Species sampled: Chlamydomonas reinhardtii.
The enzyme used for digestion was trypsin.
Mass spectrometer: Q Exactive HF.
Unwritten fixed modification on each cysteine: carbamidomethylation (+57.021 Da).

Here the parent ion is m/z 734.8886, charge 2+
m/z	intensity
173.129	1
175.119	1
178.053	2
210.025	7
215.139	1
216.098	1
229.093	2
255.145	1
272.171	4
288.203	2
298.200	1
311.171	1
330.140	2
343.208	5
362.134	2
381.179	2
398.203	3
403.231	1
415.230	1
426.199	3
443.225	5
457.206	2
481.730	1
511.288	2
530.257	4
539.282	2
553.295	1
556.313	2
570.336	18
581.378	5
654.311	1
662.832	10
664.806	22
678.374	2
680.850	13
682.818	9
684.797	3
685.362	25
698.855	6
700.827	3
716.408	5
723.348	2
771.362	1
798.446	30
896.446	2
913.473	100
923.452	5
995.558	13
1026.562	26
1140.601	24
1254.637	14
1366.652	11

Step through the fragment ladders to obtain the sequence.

The 2+ precursor at m/z 734.8886 corresponds to a neutral mass of 1467.763 Da.

y series, read from the C-terminus, starting from water plus a proton (19.018):
y1 175.119: +156.101 = R
y2 272.171: +97.052 = P
y3 343.208: +71.037 = A
y5 570.336: +227.128 = a gap (could be A + R, or L/I + N, or Q + V, in either order)
y6 685.362: +115.026 = D
y7 798.446: +113.084 = L/I
y8 913.473: +115.027 = D
y9 1026.562: +113.089 = L/I
y10 1140.601: +114.039 = N
y11 1254.637: +114.036 = N
From: last y ion; to: whole peptide (MH+); difference: 214.13 = a gap (could be L/I + T, in either order)

b ladder, starting at 1.007 for a proton, read from the N-terminus:
b2 215.139: +214.132 = a gap (could be L/I + T, in either order)
b4 443.225: +228.086 = a gap (could be M + P, or N + N, in either order)
b5 556.313: +113.088 = L/I

So far the sequence reads {214.132}NNLDLD{227.128}APR, with masses in place of the unread parts. Mass does not tell L from I, so L stands for either.

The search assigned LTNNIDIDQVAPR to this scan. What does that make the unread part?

LT accounts for the 214.132 gap (calc. 214.132).
QV accounts for the 227.128 gap (calc. 227.127).
Total: 1467.768 Da calculated, 1467.763 Da from the precursor.

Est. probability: 99%
Marked peaks: 175.119 is y1 | 215.139 is b2 | 216.098 is int(TN) | 229.093 is int(NN) | 255.145 is y2-NH3 | 272.171 is y2 | 311.171 is b3-H2O | 330.140 is int(TNN) | 343.208 is y3 | 415.230 is a4 | 426.199 is b4-NH3 | 443.225 is b4 | 457.206 is int(NNID) | 539.282 is b5-NH3 | 556.313 is b5 | 570.336 is y5 | 654.311 is b6-NH3 | 685.362 is y6 | 798.446 is y7 | 896.446 is y8-NH3 | 913.473 is y8 | 1026.562 is y9 | 1140.601 is y10 | 1254.637 is y11